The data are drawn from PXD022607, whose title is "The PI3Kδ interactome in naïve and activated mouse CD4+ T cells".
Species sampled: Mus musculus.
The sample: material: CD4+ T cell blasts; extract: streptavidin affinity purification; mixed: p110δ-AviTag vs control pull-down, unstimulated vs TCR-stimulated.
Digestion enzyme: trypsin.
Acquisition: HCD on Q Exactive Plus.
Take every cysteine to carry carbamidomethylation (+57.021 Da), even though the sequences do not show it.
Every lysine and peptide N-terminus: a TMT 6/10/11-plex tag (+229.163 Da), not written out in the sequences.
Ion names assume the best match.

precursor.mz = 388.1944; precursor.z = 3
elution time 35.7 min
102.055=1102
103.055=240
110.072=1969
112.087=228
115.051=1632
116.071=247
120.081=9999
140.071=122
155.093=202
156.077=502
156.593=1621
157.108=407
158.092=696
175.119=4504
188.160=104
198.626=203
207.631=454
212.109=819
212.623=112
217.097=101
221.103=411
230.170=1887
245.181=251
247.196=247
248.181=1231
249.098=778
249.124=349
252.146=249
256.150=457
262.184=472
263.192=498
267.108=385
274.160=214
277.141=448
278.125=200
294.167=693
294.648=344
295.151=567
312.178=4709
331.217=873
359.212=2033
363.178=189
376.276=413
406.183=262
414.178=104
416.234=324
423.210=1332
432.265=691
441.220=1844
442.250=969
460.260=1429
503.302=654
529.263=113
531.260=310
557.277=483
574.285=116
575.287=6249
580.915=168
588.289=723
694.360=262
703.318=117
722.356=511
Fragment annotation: 175.119 [y1+ +R], 312.178 [y2+ +H], 156.593 [y2++], 441.220 [y3+ +E], 588.289 [y4+ +F], 294.648 [y4++], 703.318 [y5+ +D], 359.212 [b1+ +E], 460.260 [b2+ +T], 575.287 [b3+ +D], 722.356 [b4+ +F], 157.108 [y1-H2O+], 158.092 [y1-NH3+], 294.167 [y2-H2O+], 295.151 [y2-NH3+], 423.210 [y3-H2O+], 212.109 [y3-H2O++], 442.250 [b2-H2O+], 557.277 [b3-H2O+], 331.217 [a1+], 432.265 [a2+], 694.360 [a4+], 249.098 [internal EH-H2O], 267.108 [internal EH], 414.178 [internal FEH], 102.055 [imm(E)], 110.072 [imm(H)], 112.087 [imm(R-NH3)], 120.081 [imm(F)], 230.170 [whole tag]
Candidate: ETDFEHR
How sure: 0.99
Mass error: -0.3 ppm
Bond coverage: 6 of 6
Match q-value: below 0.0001
Protein: ATP-dependent 6-phosphofructokinase, liver type (Pfkl, P12382)
Location: 728-734
Organism: Mus musculus
Neutral mass: 1161.561 Da